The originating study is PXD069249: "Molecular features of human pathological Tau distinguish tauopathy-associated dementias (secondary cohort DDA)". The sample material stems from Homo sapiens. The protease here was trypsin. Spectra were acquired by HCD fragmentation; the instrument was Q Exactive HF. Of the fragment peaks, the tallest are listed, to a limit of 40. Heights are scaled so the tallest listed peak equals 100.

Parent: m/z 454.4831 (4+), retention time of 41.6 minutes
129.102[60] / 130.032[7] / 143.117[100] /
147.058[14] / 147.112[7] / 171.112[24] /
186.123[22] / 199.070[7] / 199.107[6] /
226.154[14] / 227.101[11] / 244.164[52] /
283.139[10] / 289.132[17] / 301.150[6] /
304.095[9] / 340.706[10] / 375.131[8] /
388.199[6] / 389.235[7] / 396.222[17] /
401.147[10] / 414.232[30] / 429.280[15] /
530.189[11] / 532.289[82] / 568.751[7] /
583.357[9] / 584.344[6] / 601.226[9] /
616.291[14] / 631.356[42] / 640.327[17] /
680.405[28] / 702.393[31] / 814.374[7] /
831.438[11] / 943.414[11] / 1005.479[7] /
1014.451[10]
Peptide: AVGDKLPEC[+71.0371]EAVCGKPK
Reliability: strong
PTMs: propionamide on C9
Calculated mass: 1813.9066 Da
Backbone bonds with an ion: 10 of 16
Precursor neutral mass: 1813.903 Da
Stretches of unproven order: A1-V2, G3-L6, P7-E8, G14-K15
Fragment assignments: y1-H2O (129.102), a2 (143.117), y1 (147.112), b2 (171.112), int GK (186.123), int PE-CO (199.107), y2-H2O (226.154), int PE (227.101), y2 (244.164), int CGK (289.132), int GDK (301.150), int EC[+71.0371] (304.095), int C[+71.0371]EA (375.131), int VCGK (388.199), int PEC[+71.0371] (401.147), int GDKL (414.232), y4 (429.280), int PEC[+71.0371]E (530.189), y5 (532.289), int PEC[+71.0371]EA (601.226), y11^2 (616.291), y6 (631.356), y7 (702.393), y8 (831.438), y9 (1005.479)